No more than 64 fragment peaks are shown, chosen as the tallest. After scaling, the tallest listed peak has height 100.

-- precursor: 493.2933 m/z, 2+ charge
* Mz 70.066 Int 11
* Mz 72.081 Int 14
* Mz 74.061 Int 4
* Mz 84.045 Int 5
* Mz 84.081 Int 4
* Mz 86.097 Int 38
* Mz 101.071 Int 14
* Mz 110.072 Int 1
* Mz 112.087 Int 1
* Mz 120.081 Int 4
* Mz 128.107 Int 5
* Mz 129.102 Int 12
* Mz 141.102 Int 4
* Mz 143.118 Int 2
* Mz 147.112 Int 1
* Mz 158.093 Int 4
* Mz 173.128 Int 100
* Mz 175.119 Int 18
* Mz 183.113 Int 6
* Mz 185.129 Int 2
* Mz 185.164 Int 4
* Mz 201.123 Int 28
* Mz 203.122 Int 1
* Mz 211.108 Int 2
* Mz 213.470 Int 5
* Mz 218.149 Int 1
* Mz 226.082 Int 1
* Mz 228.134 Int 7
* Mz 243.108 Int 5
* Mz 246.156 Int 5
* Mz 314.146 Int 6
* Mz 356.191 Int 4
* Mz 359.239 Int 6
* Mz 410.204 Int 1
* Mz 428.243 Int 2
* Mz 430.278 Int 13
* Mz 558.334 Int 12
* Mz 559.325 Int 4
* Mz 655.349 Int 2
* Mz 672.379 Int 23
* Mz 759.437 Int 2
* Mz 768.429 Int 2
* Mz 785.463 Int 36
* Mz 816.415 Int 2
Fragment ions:
| m/z | ion |
|---|---|
| 175.119 | y1 +R |
| 246.156 | y2 +A |
| 359.239 | y3 +L |
| 430.278 | y4 +A |
| 558.334 | y5 +Q |
| 672.379 | y6 +N |
| 785.463 | y7 +L |
| 201.123 | b2 +TV |
| 158.093 | y1-NH3 |
| 655.349 | y6-NH3 |
| 768.429 | y7-NH3 |
| 183.113 | b2-H2O |
| 74.061 | a1 |
| 173.128 | a2 |
| 185.129 | int(AL) |
| 228.134 | int(LN) |
| 243.108 | int(NQ) |
| 314.146 | int(NQA) |
| 356.191 | int(LNQ) |
| 72.081 | immonium V |
| 84.045 | immonium Q-NH3 |
| 86.097 | immonium L/I |
| 101.071 | immonium Q |
| 112.087 | immonium R-NH3 |
Possible sequences: {"TVLNQALAR": "confident"}
Chemical formula: C42H76N14O13 | Precursor error: +0.4 ppm | Share of listed intensity explained: 83% | Bond coverage: 7 of 8 | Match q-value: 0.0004 | Stretches of unproven order: T1-V2

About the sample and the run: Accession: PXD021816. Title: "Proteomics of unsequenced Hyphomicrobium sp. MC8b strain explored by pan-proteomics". The sample material stems from Hyphomicrobium sp. MC8b. Sample details: strain: MC8b; material: cells; medium: mineral minimal medium; time: exponential phase; genome: PRJEB40967. The protein sample was treated with trypsin for digestion. Measurements were performed with Q Exactive HF as the instrument.